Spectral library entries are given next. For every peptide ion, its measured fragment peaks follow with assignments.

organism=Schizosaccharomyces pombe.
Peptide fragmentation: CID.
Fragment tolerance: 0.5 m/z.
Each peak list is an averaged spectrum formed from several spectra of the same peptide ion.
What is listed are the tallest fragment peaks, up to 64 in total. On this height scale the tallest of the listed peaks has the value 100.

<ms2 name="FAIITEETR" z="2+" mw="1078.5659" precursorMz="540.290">
<moz>191.20 211.20 219.10 227.20 276.20 287.20 324.20 332.20 373.40 405.30 409.50 415.30 417.30 422.30 431.40 433.30 435.20 437.40 444.20 445.30 484.00 487.40 495.70 504.90 509.80 513.30 516.20 517.60 518.10 518.90 522.00 523.20 525.60 526.60 527.90 528.70 529.00 531.40 532.00 534.30 572.30 619.70 628.70 635.30 636.40 643.30 644.30 645.60 657.40 675.30 686.00 695.30 703.40 737.20 748.40 749.50 756.40 757.60 804.40 836.40 861.50 862.40 869.40 932.50</moz>
<abundance>8 3 20 3 12 16 4 23 3 11 4 3 13 8 14 4 3 3 4 18 25 3 3 3 3 7 6 4 5 4 15 6 3 3 8 8 5 44 9 13 5 2 3 100 6 19 3 3 4 4 3 3 3 3 87 5 14 3 4 4 60 5 11 3</abundance>
<assignment>"a2" "" "b2" "" "y2" "" "" "b3" "" "y3" "" "" "a4" "" "y7^2+" "" "" "" "" "b4" "" "" "" "" "" "" "y4-H2O" "" "" "" "" "" "" "" "" "" "" "precursor-H2O^2+" "" "y4" "" "" "" "y5" "y5 isotope" "" "" "" "b6-H2O" "b6" "" "" "" "" "y6" "y6 isotope" "" "" "b7" "" "y7" "y7 isotope" "" "y8"</assignment>
</ms2>
Assignment confidence: confident, 99%

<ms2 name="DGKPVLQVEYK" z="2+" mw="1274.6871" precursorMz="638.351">
<moz>265.20 283.20 284.20 301.10 310.30 421.30 439.30 488.50 489.80 497.30 537.30 538.30 543.30 543.90 552.50 553.60 581.00 582.20 584.60 602.90 603.50 610.40 611.30 648.40 649.40 666.30 667.40 738.50 779.50 780.50 829.40 837.60 851.50 878.50 948.50 949.40 957.50 966.50 967.60 975.50 976.50 1129.40</moz>
<abundance>3 14 1 2 7 1 1 5 1 2 1 3 1 1 6 1 23 2 1 2 1 3 1 1 1 4 1 1 6 2 1 1 1 2 2 1 1 9 3 100 40 2</abundance>
<assignment>"" "b3-H2O" "" "" "y2" "" "" "y8^2+" "" "" "" "y4" "" "" "y9^2+" "" "y10^2+" "" "" "" "" "b6" "b6 isotope" "" "" "y5" "y5 isotope" "" "y6" "y6 isotope" "" "" "" "y7" "" "" "" "b9" "b9 isotope" "y8" "y8 isotope" ""</assignment>
</ms2>
Assignment confidence: confident, 99%

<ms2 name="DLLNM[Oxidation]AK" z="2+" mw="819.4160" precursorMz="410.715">
<moz>138.10 147.20 183.20 201.10 218.20 229.10 296.50 297.10 324.20 342.20 353.30 365.20 378.90 383.90 389.10 393.10 395.30 398.00 401.80 404.10 479.20 480.20 557.90 585.30 592.30 593.40 603.30 674.30 715.30 716.40</moz>
<abundance>1 1 3 36 2 28 3 4 3 7 1 3 1 1 1 3 1 2 27 3 38 2 1 1 100 5 2 2 1 1</abundance>
<assignment>"" "" "" "a2" "y2" "b2" "" "" "b3-H2O" "b3" "" "y3" "" "" "" "" "" "" "precursor-H2O^2+" "" "y4" "y4 isotope" "" "" "y5" "y5 isotope" "b5" "b6" "" ""</assignment>
</ms2>
Assignment confidence: confident, 99%

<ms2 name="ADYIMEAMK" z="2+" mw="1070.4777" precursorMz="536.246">
<moz>187.20 249.40 277.40 278.20 281.20 332.50 349.30 350.30 351.30 399.50 408.00 417.30 418.40 435.40 442.20 443.40 445.20 446.40 455.50 463.20 464.20 469.70 478.30 479.30 481.30 492.10 500.40 501.30 503.00 504.90 506.00 508.30 510.50 511.60 551.60 566.20 585.40 594.20 601.40 609.30 610.40 652.80 663.40 664.60 672.50 673.50 682.70 683.20 689.40 694.00 703.70 722.50 723.40 724.30 728.50 743.60 794.40 885.50 886.60 907.60 925.40 926.50 1000.60 1001.50</moz>
<abundance>4 4 3 3 7 2 5 17 4 3 3 28 4 13 2 32 15 3 3 14 3 3 15 3 3 5 14 5 8 5 6 3 3 3 3 3 2 8 4 100 24 2 2 2 3 3 3 2 2 2 2 46 12 3 2 4 5 31 12 2 7 2 2 2</abundance>
<assignment>"b2" "" "" "y2" "" "" "y3" "b3" "b3 isotope" "" "" "" "" "" "" "y7^2+" "b4-H2O" "b4-H2O isotope" "" "b4" "b4 isotope" "" "y4" "y4 isotope" "" "" "" "" "" "" "" "" "" "" "" "" "" "b5" "" "y5" "y5 isotope" "" "" "" "" "" "" "" "" "" "" "y6" "b6" "b6 isotope" "" "" "b7" "y7" "y7 isotope" "" "b8" "b8 isotope" "y8" ""</assignment>
</ms2>
Assignment confidence: confident, 99%